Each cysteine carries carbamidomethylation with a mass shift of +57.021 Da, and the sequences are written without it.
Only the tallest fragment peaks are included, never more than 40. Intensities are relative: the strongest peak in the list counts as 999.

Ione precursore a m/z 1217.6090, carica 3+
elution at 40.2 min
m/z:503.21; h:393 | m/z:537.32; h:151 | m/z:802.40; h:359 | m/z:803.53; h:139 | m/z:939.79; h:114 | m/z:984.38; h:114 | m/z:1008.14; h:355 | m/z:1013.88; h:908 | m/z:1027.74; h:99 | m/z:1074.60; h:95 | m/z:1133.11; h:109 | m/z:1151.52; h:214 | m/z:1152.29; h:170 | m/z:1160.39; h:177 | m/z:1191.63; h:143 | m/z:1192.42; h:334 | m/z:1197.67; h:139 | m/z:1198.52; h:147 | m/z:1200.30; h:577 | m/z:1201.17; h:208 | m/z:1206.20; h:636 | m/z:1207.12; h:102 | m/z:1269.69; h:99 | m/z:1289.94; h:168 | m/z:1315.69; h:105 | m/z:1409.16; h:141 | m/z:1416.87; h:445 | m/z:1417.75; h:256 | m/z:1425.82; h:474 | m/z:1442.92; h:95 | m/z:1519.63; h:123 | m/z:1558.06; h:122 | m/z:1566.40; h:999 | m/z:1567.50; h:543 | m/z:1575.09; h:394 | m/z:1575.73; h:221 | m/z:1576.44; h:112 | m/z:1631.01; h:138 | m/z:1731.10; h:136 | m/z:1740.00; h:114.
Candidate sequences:
  QQAVADRYSIAEQHSPLPLTTGVDRDALDEAQR	60%
Precursor neutral mass: 3649.805 Da
Labelled peaks: 503.21 (y4) | 802.40 (y7) | 537.32 (y9^2) | 984.38 (y18^2) | 1027.74 (y19^2) | 1160.39 (y21^2) | 1519.63 (y27^2) | 1013.88 (y27^3) | 1289.94 (b24^2) | 1575.09 (b29^2) | 1269.69 (y11-18) | 1315.69 (b12-17) | 803.53 (y7 iso1)

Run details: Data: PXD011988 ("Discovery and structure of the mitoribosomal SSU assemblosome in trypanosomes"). The sample under study is from Trypanosoma brucei brucei TREU927. The sample: strain: TREU927; material: affinity-purified mitoribosomal small subunit assembly intermediate. The protease here was trypsin. Data were collected on LTQ Orbitrap Elite. Fragment tolerance: 0.5 m/z.